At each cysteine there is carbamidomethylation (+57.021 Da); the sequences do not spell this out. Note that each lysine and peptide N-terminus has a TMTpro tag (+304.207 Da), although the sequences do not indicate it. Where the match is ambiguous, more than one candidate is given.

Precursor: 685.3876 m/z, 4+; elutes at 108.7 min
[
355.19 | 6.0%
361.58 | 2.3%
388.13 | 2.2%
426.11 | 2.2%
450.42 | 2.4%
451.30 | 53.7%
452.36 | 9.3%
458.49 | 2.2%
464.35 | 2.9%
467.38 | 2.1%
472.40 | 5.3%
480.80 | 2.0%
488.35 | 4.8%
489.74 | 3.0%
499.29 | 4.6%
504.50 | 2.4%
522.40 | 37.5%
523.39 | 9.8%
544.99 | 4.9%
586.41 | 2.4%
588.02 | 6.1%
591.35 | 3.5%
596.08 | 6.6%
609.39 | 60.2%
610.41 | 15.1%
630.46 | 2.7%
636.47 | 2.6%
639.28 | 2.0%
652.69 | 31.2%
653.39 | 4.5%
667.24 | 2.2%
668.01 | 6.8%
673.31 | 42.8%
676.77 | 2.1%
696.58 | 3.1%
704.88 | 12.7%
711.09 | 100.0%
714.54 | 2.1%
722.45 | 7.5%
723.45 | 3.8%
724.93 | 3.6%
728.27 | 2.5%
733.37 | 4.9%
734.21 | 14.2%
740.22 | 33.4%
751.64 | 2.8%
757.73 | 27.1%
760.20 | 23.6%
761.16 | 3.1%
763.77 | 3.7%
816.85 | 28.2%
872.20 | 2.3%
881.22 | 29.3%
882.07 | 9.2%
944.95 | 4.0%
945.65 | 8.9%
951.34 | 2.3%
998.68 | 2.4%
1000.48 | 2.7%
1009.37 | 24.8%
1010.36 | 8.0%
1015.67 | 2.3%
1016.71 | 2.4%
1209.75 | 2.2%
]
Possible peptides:
1. LRENSASQISQLEQQLSAK	confident
Modifications: only the fixed ones
Elemental formula: C104[13C]14H202N30[15N]4O39
Calculated monoisotopic mass: 2737.5220 Da
Bonds covered: 9 of 18
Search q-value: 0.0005
Source protein: Homeobox protein cut-like 1 (CUX1, P39880)
Stretches of unproven order: L1-I9, S10-Q11
Peak identities: {"y3": 609.39, "y1": 451.30, "y2": 522.40, "b9^2+": 652.69, "b13^2+": 881.22, "b12^2+": 816.85, "b15^2+": 1009.37, "b11^2+": 760.20, "y3 M+1": 610.41, "y2 M+1": 523.39, "y1 M+1": 452.36, "y4": 722.45, "b14^2+": 944.95, "y4 M+1": 723.45, "y3-18": 591.35}

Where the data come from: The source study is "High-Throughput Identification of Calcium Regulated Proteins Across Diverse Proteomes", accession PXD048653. Species: Homo sapiens. Recorded for this sample: strain: HEK293T; material: cell lysate, soluble fraction after heating; treatment: thermal gradient 42-62 °C (PISA); fraction: 3. Proteins were subjected to digestion with trypsin. Spectra were acquired by CID fragmentation; the instrument was Orbitrap Eclipse. Fragment m/z values are accurate only to about 0.5.